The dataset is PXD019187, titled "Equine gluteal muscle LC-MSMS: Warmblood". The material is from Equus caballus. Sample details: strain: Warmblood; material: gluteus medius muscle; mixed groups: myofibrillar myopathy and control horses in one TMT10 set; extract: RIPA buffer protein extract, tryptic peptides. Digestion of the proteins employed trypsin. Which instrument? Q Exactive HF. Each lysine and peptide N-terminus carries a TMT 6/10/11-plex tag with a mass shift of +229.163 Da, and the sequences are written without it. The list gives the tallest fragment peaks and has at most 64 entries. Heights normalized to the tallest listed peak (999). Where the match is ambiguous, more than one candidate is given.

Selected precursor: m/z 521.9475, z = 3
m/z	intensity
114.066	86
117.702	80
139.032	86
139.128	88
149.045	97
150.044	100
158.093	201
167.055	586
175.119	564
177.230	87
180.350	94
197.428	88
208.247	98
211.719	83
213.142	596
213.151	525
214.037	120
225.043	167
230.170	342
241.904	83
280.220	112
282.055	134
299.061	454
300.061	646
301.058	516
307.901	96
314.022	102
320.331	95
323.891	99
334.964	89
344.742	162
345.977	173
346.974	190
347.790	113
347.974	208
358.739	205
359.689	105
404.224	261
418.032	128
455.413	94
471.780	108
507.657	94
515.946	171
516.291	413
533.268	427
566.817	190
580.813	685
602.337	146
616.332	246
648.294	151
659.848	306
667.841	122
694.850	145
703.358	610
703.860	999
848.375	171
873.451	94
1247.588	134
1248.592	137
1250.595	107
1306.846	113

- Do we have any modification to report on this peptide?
  Nope.

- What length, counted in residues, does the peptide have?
  10 residues in total.

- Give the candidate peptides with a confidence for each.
  KEAEDEASAR
Chance of being right: 99%
Close rivals: none

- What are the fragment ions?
  y1+ +R (175.12), y4+ +ASA (404.22), y5+ +E (533.27), y6+ +D (648.29), y8+ +AE (848.38), b2++ +KE (358.74), b5++ +AED (516.29), b6++ +E (580.81), b7++ +A (616.33), b8++ +S (659.85), y1-NH3+ (158.09), precursor-H2O+++ (515.95), intact tag (230.17)

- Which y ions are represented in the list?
  y1, y4, y5, y6 and y8.

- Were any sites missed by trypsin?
  1 missed: after K1.

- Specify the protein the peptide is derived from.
  Lon protease homolog, mitochondrial (LONP1, F7CA98), residues 245 to 254.

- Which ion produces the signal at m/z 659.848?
  At m/z 659.848: b8++, corresponding to the first 8 residues (KEAEDEAS), charge 2+.